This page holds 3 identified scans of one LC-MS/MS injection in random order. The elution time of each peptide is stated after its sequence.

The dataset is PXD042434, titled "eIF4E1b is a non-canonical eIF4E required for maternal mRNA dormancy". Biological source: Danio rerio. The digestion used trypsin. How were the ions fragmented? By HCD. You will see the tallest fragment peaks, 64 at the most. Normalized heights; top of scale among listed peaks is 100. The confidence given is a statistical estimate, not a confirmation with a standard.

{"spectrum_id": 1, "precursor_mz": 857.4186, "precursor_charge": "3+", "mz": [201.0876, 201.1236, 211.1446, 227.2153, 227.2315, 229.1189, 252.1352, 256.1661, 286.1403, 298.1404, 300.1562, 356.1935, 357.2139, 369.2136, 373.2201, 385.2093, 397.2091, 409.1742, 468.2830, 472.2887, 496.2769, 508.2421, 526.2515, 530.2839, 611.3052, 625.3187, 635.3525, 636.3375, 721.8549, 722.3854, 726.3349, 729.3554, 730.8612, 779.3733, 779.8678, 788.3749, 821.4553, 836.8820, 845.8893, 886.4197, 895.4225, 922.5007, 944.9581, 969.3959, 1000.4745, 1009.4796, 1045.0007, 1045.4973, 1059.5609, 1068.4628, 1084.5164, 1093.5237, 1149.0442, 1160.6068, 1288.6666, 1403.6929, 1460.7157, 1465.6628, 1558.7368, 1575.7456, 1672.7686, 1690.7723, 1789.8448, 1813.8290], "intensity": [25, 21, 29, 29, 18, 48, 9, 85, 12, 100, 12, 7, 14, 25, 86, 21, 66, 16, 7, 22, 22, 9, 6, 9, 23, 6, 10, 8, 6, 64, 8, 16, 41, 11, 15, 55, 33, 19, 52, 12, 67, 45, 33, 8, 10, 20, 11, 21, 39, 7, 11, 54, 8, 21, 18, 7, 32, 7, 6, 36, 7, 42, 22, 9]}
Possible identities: {"GVVEPAEVVDN(+0.98)GDQTHTVSYVPTR": "near certain, 99%"}
Peaks accounted for: 373.2201 [y3], 472.2887 [y4], 635.3525 [y5], 722.3854 [y6], 821.4553 [y7], 922.5007 [y8], 1059.5609 [y9], 530.2839 [y9^2+], 1160.6068 [y10], 1288.6666 [y11], 1403.6929 [y12], 1460.7157 [y13], 730.8612 [y13^2+], 1575.7456 [y14], 788.3749 [y14^2+], 1690.7723 [y15], 845.8893 [y15^2+], 1789.8448 [y16], 895.4225 [y16^2+], 944.9581 [y17^2+], 1009.4796 [y18^2+], 1045.0007 [y19^2+], 1093.5237 [y20^2+], 256.1661 [b3], 385.2093 [b4], 356.1935 [y3-NH3], 721.8549 [y13-H2O^2+], 779.3733 [y14-H2O^2+], 779.8678 [y14-NH3^2+], 1672.7686 [y15-H2O], 836.8820 [y15-H2O^2+], 886.4197 [y16-H2O^2+], 1000.4745 [y18-H2O^2+], 1084.5164 [y20-H2O^2+], 1149.0442 [y21-H2O^2+], 357.2139 [a4], 201.0876 [AE internal], 201.1236 [TV internal], 229.1189 [VE internal], 298.1404 [EPA internal], 300.1562 [AEV internal], 397.2091 [VEPA internal], 496.2769 [PAEVV internal], 611.3052 [PAEVVD internal], 1045.4973 [y19^2+ iso1]
tR = 67.3 min

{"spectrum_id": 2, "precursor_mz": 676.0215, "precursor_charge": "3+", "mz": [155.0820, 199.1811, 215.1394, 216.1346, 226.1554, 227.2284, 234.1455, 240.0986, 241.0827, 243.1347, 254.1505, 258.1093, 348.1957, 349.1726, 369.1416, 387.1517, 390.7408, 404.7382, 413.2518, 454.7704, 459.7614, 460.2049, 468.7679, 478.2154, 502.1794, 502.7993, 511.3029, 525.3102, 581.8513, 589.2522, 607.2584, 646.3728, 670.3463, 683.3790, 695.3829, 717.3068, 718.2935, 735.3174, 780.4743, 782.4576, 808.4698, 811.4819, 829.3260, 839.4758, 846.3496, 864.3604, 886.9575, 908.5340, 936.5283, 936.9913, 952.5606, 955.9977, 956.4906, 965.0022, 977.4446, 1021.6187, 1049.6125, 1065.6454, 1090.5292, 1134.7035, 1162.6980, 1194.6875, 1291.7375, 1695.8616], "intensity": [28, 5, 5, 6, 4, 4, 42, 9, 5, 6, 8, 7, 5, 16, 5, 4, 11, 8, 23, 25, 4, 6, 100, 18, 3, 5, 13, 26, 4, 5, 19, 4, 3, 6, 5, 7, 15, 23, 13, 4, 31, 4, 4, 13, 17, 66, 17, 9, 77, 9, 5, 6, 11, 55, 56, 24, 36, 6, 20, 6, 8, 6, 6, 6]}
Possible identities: {"PGVTRPSLQIIEQEEDSK": "near certain, 99%"}
Peaks accounted for: 234.1455 [y2], 349.1726 [y3], 478.2154 [y4], 607.2584 [y5], 735.3174 [y6], 864.3604 [y7], 977.4446 [y8], 1090.5292 [y9], 886.9575 [y15^2+], 965.0022 [y17^2+], 155.0820 [b2], 254.1505 [b3], 511.3029 [b5], 695.3829 [b7], 348.1957 [b7^2+], 808.4698 [b8], 404.7382 [b8^2+], 936.5283 [b9], 468.7679 [b9^2+], 1049.6125 [b10], 525.3102 [b10^2+], 1162.6980 [b11], 581.8513 [b11^2+], 1291.7375 [b12], 646.3728 [b12^2+], 216.1346 [y2-H2O], 460.2049 [y4-H2O], 589.2522 [y5-H2O], 717.3068 [y6-H2O], 718.2935 [y6-NH3], 846.3496 [y7-H2O], 955.9977 [y17-H2O^2+], 956.4906 [y17-NH3^2+], 459.7614 [b9-H2O^2+], 226.1554 [a3], 780.4743 [a8], 908.5340 [a9], 1021.6187 [a10], 1134.7035 [a11], 670.3463 [parent-NH3^3+], 215.1394 [IE-CO internal], 240.0986 [EQ-H2O internal], 243.1347 [IE internal], 258.1093 [EQ internal], 369.1416 [EQE-H2O internal], 387.1517 [EQE internal], 502.1794 [QEED internal]
tR = 113.9 min

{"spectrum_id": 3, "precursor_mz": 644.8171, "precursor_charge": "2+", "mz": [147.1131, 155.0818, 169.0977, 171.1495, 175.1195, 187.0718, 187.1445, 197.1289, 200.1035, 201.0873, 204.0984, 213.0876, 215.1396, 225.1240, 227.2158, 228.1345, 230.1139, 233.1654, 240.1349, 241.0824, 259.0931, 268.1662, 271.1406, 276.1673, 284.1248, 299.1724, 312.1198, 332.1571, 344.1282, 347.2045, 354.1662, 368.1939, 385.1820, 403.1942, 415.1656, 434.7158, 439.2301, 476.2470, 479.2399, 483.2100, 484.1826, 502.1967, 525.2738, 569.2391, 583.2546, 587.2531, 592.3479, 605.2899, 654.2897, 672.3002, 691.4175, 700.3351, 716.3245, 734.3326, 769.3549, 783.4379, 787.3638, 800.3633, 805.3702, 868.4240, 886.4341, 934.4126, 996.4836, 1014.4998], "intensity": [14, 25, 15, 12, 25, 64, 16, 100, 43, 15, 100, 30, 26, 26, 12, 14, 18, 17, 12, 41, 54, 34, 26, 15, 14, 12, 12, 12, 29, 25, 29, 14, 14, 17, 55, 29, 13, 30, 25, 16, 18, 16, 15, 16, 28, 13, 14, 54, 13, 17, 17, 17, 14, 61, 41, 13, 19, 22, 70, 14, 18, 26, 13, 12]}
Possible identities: {"ITAPDMASVAGAAN": "near certain, 99%"}
Peaks accounted for: 204.0984 [y2], 332.1571 [y4], 403.1942 [y5], 215.1396 [b2], 700.3351 [b7], 787.3638 [b8], 886.4341 [b9], 1014.4998 [b11], 187.0718 [y2-NH3], 197.1289 [b2-H2O], 268.1662 [b3-H2O], 769.3549 [b8-H2O], 868.4240 [b9-H2O], 996.4836 [b11-H2O], 187.1445 [a2], 200.1035 [AGA internal], 228.1345 [VAG internal], 271.1406 [AGAA internal], 284.1248 [APD internal], 299.1724 [VAGA internal], 344.1282 [PDM internal], 415.1656 [APDM internal], 502.1967 [PDMAS internal]
tR = 74.4 min